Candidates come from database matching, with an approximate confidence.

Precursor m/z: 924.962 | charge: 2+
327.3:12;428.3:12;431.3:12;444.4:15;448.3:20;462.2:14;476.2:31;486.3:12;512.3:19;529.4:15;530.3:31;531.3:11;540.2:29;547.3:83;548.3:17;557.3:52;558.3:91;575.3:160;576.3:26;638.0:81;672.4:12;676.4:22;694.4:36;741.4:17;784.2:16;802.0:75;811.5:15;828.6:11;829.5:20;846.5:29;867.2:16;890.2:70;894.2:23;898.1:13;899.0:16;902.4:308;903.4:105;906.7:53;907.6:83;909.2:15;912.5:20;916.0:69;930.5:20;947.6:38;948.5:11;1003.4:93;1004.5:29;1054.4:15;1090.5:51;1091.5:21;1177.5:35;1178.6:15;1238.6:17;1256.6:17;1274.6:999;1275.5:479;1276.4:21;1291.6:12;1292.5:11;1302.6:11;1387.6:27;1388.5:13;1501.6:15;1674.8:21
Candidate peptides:
1. VFTNLPSSTPEEC[Carbamidomethyl]IVR	99%
Explained intensity: 81%
Cleavages seen: 10 of 15
Precursor neutral mass: 1847.909 Da
Residues the ladder does not order: V1-F2, T3-N4, P10-E11, C13-V15
Peaks accounted for:
mz,ion
530.3,y4-NH3
531.3,y4-NH3 iso1
547.3,y4
548.3,y4 iso1
557.3,b5-H2O
558.3,b5-NH3
575.3,b5
576.3,b5 iso1
638.0,y11^2
676.4,y5
694.4,y12^2
802.0,y14^2
846.5,b8
902.4,y7
903.4,y7 iso1
916.0,prec-H2O^2
930.5,b9-NH3
947.6,b9
948.5,b9 iso1
1003.4,y8
1004.5,y8 iso1
1090.5,y9
1091.5,y9 iso1
1177.5,y10
1178.6,y10 iso1
1274.6,y11
1275.5,y11 iso1
1302.6,b12
1387.6,y12
1388.5,y12 iso1
1674.8,b15

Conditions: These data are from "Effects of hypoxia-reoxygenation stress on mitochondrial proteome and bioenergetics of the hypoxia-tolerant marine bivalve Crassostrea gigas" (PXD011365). The biological material was derived from Magallana gigas. Digestion of the proteins employed trypsin. The fragment scans are low resolution (about ±0.5 m/z).